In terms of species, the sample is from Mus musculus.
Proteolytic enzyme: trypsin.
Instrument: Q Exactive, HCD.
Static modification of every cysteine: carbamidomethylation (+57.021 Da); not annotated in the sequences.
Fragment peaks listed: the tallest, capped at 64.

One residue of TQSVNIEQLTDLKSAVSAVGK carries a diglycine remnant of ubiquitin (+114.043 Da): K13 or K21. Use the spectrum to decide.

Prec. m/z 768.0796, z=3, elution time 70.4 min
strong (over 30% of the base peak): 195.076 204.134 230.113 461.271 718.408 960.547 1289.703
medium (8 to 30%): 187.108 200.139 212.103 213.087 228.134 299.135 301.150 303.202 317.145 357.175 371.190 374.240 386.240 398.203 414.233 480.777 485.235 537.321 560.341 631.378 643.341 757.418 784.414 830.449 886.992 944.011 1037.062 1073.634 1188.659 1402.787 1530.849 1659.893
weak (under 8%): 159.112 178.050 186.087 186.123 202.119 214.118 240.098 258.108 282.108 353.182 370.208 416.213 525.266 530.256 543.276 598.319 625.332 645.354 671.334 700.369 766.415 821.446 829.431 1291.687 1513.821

It is on K13, making the peptide TQSVNIEQLTDLK[GG]SAVSAVGK. The site that agrees with y2 at 204.134, y5 at 461.271 and y8 at 718.408 is K13 and not K21.

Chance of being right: 0.99
Peaks accounted for:
y2: 204.134
y3: 303.202
y4: 374.240
y5: 461.271
y6: 560.341
y7: 631.378
y8: 718.408
y9: 960.547
y9^2: 480.777
y10: 1073.634
y10^2: 537.321
y11: 1188.659
y12: 1289.703
y12^2: 645.354
y13: 1402.787
y14: 1530.849
y15: 1659.893
y15^2: 830.449
y16^2: 886.992
y17^2: 944.011
y19^2: 1037.062
b2: 230.113
b3: 317.145
b4: 416.213
b5: 530.256
b6: 643.341
y2-H2O: 186.123
y2-NH3: 187.108
y14-NH3: 1513.821
y14-NH3^2: 757.418
y15-H2O^2: 821.446
b2-H2O: 212.103
b2-NH3: 213.087
b3-H2O: 299.135
b4-H2O: 398.203
b6-H2O: 625.332
a2: 202.119
int. NI-CO: 200.139
int. VN: 214.118
int. NI: 228.134
int. EQ-H2O: 240.098
int. EQ: 258.108
int. SVN: 301.150
int. IEQ-H2O: 353.182
int. NIE: 357.175
int. IEQ: 371.190
int. SVNI: 414.233
int. NIEQ: 485.235